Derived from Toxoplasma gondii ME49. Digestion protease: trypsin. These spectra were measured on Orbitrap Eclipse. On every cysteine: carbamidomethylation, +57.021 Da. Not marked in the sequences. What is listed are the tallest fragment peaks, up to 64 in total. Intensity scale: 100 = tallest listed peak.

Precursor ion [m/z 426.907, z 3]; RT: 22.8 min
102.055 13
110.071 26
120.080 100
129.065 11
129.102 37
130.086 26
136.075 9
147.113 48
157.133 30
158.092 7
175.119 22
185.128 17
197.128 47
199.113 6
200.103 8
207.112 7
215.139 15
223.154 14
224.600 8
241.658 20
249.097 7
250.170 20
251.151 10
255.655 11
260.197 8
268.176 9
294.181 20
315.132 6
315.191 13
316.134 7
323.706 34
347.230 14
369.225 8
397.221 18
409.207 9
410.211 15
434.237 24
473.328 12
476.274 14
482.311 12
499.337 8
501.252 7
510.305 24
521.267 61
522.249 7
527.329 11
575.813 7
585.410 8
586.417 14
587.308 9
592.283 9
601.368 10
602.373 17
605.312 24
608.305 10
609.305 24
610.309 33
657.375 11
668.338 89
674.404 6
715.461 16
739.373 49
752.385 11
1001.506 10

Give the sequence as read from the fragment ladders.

The precursor is at m/z 426.907, its charge is 3+, and its neutral mass is 1277.699 Da.

y series, reading in from the C-terminus, initial value water plus a proton (19.018):
y1 147.113: +128.095 = K
y2 260.197: +113.084 = L/I
y3 347.230: +87.033 = S
y4 476.274: +129.044 = E
y5 605.312: +129.038 = E
y6 752.385: +147.073 = F
Subtract the last y ion from the whole peptide (MH+): 526.32 = residues not identified by this step

b fragments, read from the N-terminus, starting with one proton (1.007):
b 527.329: +526.322 = residues not identified by this step
b 674.404: +147.075 = F

Result: <526.322>FEESLK, incomplete where a mass is shown. L is written for L/I.

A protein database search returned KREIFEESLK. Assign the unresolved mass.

The gap of 526.322 is KREI, calculated 526.323.
Whole peptide: calculated 1277.698 Da, measured 1277.699.

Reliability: 99%
Matched peaks:
* 102.055 = imm(E)
* 120.080 = imm(F)
* 129.102 = y1-H2O
* 130.086 = y1-NH3
* 147.113 = y1
* 199.113 = b3-NH3++
* 255.655 = b4-NH3++
* 260.197 = y2
* 268.176 = b2-NH3
* 347.230 = y3
* 397.221 = b3-NH3
* 476.274 = y4
* 499.337 = a4
* 501.252 = b8-H2O++
* 510.305 = b4-NH3
* 527.329 = b4
* 575.813 = y9++
* 587.308 = y5-H2O
* 605.312 = y5
* 657.375 = b5-NH3
* 674.404 = b5
* 752.385 = y6
* 1001.506 = b8-H2O